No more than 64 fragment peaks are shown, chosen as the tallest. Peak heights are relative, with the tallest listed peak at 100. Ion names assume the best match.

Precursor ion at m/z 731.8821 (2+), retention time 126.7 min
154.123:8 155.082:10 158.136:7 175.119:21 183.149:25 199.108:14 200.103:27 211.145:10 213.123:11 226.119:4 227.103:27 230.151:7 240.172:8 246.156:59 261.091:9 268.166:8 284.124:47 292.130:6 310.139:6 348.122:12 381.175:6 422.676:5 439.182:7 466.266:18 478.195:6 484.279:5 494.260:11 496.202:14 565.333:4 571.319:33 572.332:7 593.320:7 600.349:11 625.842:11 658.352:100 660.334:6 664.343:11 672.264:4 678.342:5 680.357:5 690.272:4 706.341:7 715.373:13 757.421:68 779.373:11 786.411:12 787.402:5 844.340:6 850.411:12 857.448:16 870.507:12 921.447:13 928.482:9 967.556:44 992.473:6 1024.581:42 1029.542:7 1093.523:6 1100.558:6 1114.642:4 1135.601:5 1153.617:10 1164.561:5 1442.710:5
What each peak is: y_6 658.352, y_7 757.421, y_2 246.156, PEG internal 284.124, y_9 967.556, y_10 1024.581, y_5 571.319, PE internal 227.103, PI-28 internal 183.149, y_1 175.119, TP internal 199.108, b_5 496.202, y_8 870.507, PEGPI internal 494.260, y_12^2 625.842, PI internal 211.145, GP internal 155.082, y_11 1153.617, GPI internal 268.166, b_4 439.182, b_7 706.341, b_3-18 292.130, PEGP internal 381.175, b_5-18 478.195, b_3 310.139, b_8-18 787.402, y_9^2 484.279, y_11-18 1135.601, a_7 678.342
Call: (-17.03)-QTPEGPIVSPLDAR - 0.99
Molecular formula: C64H103N17O22 | Monoisotopic mass: 1461.7464 Da | Error: +2.2 ppm | Intensity explained: 67% | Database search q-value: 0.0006 | From protein: Myosin heavy chain (CHLRE_16g658650v5, A0A2K3CTD1) | Position in protein: 385-398 | Order not fixed by the main ion series: Q1-T2, P10-D12

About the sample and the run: Source species: Chlamydomonas reinhardtii. Cell lysis, protein N-termini and lysines butyrylated with light (wild type) or heavy 13C4 (mutant) NHS-butyrate, 1:1 mixing, ArgC-like trypsin digestion, SCX N-terminal peptide enrichment, methionine oxidation; nanoLC C18, Q Exactive HF DDA top-8. Sample conditions: material: cells; extract: N-terminal peptides enriched by strong cation exchange; mix: wild type (light label) and metacaspase mutant (heavy label). Digestion: trypsin. Tandem mass spectra were obtained on Q Exactive HF by means of HCD fragmentation.